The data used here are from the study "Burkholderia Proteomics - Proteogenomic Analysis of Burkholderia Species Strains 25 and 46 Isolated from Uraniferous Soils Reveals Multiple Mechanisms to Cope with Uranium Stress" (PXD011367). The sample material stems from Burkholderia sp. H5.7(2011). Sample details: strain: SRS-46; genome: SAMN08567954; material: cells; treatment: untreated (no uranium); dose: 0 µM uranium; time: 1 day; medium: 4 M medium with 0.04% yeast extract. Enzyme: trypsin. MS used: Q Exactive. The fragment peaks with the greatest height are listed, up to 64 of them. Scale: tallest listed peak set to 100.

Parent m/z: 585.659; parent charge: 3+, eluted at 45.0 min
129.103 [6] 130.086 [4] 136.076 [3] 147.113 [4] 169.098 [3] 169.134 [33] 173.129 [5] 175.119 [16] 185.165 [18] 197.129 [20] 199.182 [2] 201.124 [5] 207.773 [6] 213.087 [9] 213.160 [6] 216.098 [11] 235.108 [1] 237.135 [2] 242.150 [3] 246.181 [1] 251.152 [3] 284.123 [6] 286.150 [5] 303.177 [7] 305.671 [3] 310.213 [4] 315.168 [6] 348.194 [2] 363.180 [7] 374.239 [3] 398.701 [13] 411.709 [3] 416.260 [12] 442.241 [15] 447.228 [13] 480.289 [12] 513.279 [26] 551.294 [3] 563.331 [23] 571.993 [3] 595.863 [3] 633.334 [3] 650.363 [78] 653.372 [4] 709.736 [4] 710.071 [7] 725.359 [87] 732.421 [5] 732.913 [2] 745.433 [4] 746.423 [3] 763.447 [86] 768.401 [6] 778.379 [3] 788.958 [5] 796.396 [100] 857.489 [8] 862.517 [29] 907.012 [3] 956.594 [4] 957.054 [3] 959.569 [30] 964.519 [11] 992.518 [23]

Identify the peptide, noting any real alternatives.
ARVDAPDAPVLSFLQR, 0.99

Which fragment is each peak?
  169.10 internal AP
  169.13 internal PV-CO
  173.13 internal LS-CO
  175.12 y1+
  185.17 internal VL-CO
  197.13 internal PV
  201.12 internal LS
  213.09 internal PD
  213.16 internal VL
  235.11 internal SF
  242.15 internal LQ
  284.12 internal DAP
  286.15 y2-NH3+
  303.18 y2+
  305.67 b6++
  310.21 internal PVL
  348.19 internal LSF
  363.18 b7++
  398.70 b8++
  416.26 y3+
  442.24 b4+
  447.23 b9++
  480.29 y8++
  513.28 b5+
  563.33 y4+
  633.33 y5-NH3+
  650.36 y5+
  725.36 b7+
  745.43 y6-H2O+
  746.42 y6-NH3+
  763.45 y6+
  768.40 a8+
  778.38 b8-H2O+
  796.40 b8+
  862.52 y7+
  959.57 y8+
  964.52 a10+
  992.52 b10+

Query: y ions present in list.
y1, y2, y3, y4, y5, y6, y7 and y8.

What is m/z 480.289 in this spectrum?
The peak at m/z 480.289 belongs to y8++, i.e. the last 8 residues (PVLSFLQR), charge 2+.